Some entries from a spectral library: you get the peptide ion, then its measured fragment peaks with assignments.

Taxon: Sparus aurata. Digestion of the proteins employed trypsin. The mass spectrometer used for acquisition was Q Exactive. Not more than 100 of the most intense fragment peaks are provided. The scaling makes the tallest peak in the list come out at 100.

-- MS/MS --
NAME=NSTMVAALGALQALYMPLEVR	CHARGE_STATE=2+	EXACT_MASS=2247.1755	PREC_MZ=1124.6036
168.413 | 3
171.233 | 4
175.118 | 13 [y1]
185.164 | 19
199.107 | 6
202.082 | 10 [b2]
213.159 | 21
227.102 | 19
233.095 | 8 [int. TM]
242.149 | 7 [int. LQ]
250.999 | 4
262.150 | 27
263.059 | 3
267.107 | 7
274.186 | 29 [y2]
275.134 | 4 [a3]
282.867 | 4
285.119 | 24 [b3-H2O]
302.117 | 5
303.129 | 11 [b3]
313.186 | 4 [int. ALQ]
326.170 | 13
326.242 | 4
329.144 | 5
340.185 | 7 [int. PLE]
391.197 | 4
394.211 | 4
416.160 | 19 [b4-H2O]
416.182 | 3
419.194 | 4 [int. STMV]
429.214 | 6
434.168 | 9 [b4]
439.252 | 4 [int. PLEV]
447.137 | 3
457.209 | 4
460.185 | 4
516.211 | 6 [b5-NH3]
543.258 | 6
558.232 | 4
586.267 | 6 [b6-H2O]
596.339 | 8 [y5-NH3]
604.272 | 5 [b6]
613.365 | 69 [y5]
634.313 | 10
657.302 | 5 [b7-H2O]
658.286 | 13 [b7-NH3]
675.310 | 7 [b7]
744.405 | 39 [y6]
771.370 | 6 [b8-NH3]
788.398 | 5 [b8]
791.225 | 4
820.417 | 10
899.431 | 7 [b10-NH3]
907.466 | 28 [y7]
916.450 | 6 [b10]
957.472 | 9
958.462 | 10
1020.552 | 27 [y8]
1058.489 | 4
1059.480 | 4
1085.527 | 8
1091.586 | 33 [y9]
1181.056 | 4
1199.613 | 6
1219.646 | 43 [y10]
1228.627 | 5 [b13]
1332.729 | 36 [y11]
1352.122 | 4
1360.625 | 6
1403.770 | 25 [y12]
1438.247 | 4
1460.786 | 100 [y13]
1523.217 | 6
1557.848 | 5
1558.724 | 5
1559.722 | 6
1573.872 | 42 [y14]
1586.340 | 5
1644.908 | 28 [y15]
1715.948 | 39 [y16]
1767.967 | 5
1815.012 | 12 [y17]
1817.026 | 7
1924.661 | 5
2305.881 | 5
Conf.: 0.90